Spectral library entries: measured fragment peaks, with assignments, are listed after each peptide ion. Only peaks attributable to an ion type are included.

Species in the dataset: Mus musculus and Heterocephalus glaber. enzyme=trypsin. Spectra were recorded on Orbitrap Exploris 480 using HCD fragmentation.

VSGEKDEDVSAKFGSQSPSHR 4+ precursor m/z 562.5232
159.114 / 171 [a2],
175.120 / 148 [y1],
187.109 / 220 [b2],
248.636 / 270 [y4 2+],
399.208 / 199 [y3],
496.266 / 999 [y4],
565.791 / 139 [y10 2+],
583.297 / 618 [y5],
644.825 / 354 [y12 2+],
716.673 / 433 [y20 3+],
855.408 / 548 [y8],
860.367 / 595 [b8],
873.915 / 181 [y16 2+],
1002.485 / 402 [y9]
How sure: confident, 99%

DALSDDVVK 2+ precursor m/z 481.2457
129.103 / 156 [y1-H2O],
130.086 / 49 [y1-NH3],
147.113 / 159 [y1],
159.077 / 691 [a2],
187.072 / 411 [b2],
201.122 / 44 [internal-LS],
246.182 / 223 [y2],
300.156 / 39 [b3],
318.095 / 216 [internal-SDD],
345.249 / 101 [y3],
417.163 / 312 [internal-SDDV],
431.180 / 93 [internal-LSDD],
460.275 / 99 [y4],
575.303 / 154 [y5],
662.335 / 999 [y6],
757.402 / 49 [y7-H2O],
775.420 / 472 [y7]
How sure: confident, 99%

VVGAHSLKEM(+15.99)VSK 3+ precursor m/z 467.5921
110.071 / 274 [imm. H],
129.102 / 380 [y1-H2O],
130.086 / 50 [y1-NH3],
147.114 / 121 [y1],
157.097 / 34 [internal-VG],
171.149 / 999 [a2],
199.145 / 146 [b2],
209.105 / 38 [internal-AH],
216.134 / 55 [y2-H2O],
225.099 / 53 [internal-HS],
234.145 / 251 [y2],
266.125 / 228 [internal-GAH],
333.214 / 62 [y3],
353.156 / 123 [internal-GAHS],
365.194 / 79 [internal-VGAH],
401.547 / 59 [y11 3+],
416.255 / 54 [y4-CH4SO],
434.570 / 48 [y12 3+],
434.903 / 57 [y12 3+ iso1],
462.245 / 53 [y4-H2O],
480.253 / 74 [y4],
505.784 / 231 [y9-CH4SO 2+],
528.781 / 176 [y9-H2O 2+],
537.783 / 325 [y9 2+],
545.292 / 62 [y5-CH4SO],
569.816 / 658 [y11-CH4SO 2+],
592.809 / 138 [y11-H2O 2+],
601.815 / 923 [y11 2+],
609.294 / 98 [y5],
619.348 / 346 [y12-CH4SO 2+],
642.346 / 40 [y12-H2O 2+],
651.350 / 451 [y12 2+],
673.389 / 58 [y6-CH4SO],
737.385 / 123 [y6],
850.479 / 107 [y7],
873.503 / 254 [y8-CH4SO],
937.501 / 263 [y8],
1056.538 / 46 [y9-H2O]
How sure: confident, 99%